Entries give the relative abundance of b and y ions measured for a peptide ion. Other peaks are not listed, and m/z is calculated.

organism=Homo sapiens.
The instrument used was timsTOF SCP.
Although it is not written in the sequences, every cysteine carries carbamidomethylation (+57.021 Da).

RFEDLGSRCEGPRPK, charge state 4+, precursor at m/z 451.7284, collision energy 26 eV
304.177	29	b2
400.267	25	y3
433.219	56	b3
497.319	14	y4
543.777	37	y9 2+
548.246	68	b4
554.341	13	y5
572.288	100	y10 2+
625.783	16	b10 2+
628.830	23	y11 2+
661.330	17	b5
683.383	12	y6
686.344	29	y12 2+
702.820	31	b12 2+
718.352	22	b6
750.865	6	y13 2+
843.414	3	y7

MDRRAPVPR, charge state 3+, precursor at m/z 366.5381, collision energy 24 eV
272.172	57	y2
280.142	49	b4 2+
371.240	45	y3
462.248	34	b8 2+
468.293	100	y4
483.783	65	y8 2+
539.330	53	y5
630.314	56	b5

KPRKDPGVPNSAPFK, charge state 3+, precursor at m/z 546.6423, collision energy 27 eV
380.703	29	y7 2+
390.230	47	b7 2+
391.234	35	y3
439.764	100	b8 2+
462.271	24	y4
488.290	35	b9 2+
507.274	3	y10 2+
549.303	14	y5
624.346	41	b12 2+
625.378	61	b5
663.346	23	y6
672.873	32	b13 2+
722.431	23	b6
760.399	51	y7
779.452	6	b7
859.467	28	y8
878.521	24	b8
916.489	16	y9
1013.541	7	y10

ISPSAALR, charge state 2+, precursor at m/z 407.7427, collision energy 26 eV
288.203	40	y2
298.176	35	b3
359.240	35	y3
430.277	29	y4
517.309	100	y5
527.282	20	b6
614.362	21	y6
640.366	16	b7

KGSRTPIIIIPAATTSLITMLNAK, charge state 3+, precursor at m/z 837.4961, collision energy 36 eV
483.808	100	b9 2+
540.350	7	b10 2+
677.365	40	y6
716.397	21	y14 2+
790.449	47	y7
829.482	64	y16 2+
903.533	71	y8
917.562	7	b18 2+
966.609	45	b9
1431.788	49	y14

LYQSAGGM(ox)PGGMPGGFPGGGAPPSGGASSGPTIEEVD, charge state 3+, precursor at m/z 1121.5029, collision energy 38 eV
362.156	62	y3
491.198	100	y4
492.245	66	b4
604.282	60	y5
802.383	40	y7
824.361	70	b8
1033.468	66	y10
1166.497	22	b12

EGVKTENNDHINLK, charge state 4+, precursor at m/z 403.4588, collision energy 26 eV
374.240	39	y3
427.230	100	y7 2+
484.251	31	y8 2+
487.324	60	y4
548.773	58	y9 2+
599.297	45	y10 2+
624.383	29	y5
967.496	37	y8
987.438	43	b9

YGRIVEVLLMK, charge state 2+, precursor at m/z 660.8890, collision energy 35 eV
278.153	86	y2
377.193	32	b3
391.237	43	y3
504.321	65	y4
718.388	100	b6
732.432	31	y6
817.457	69	b7
930.541	65	b8
944.585	49	y8
1043.625	16	b9
1174.665	32	b10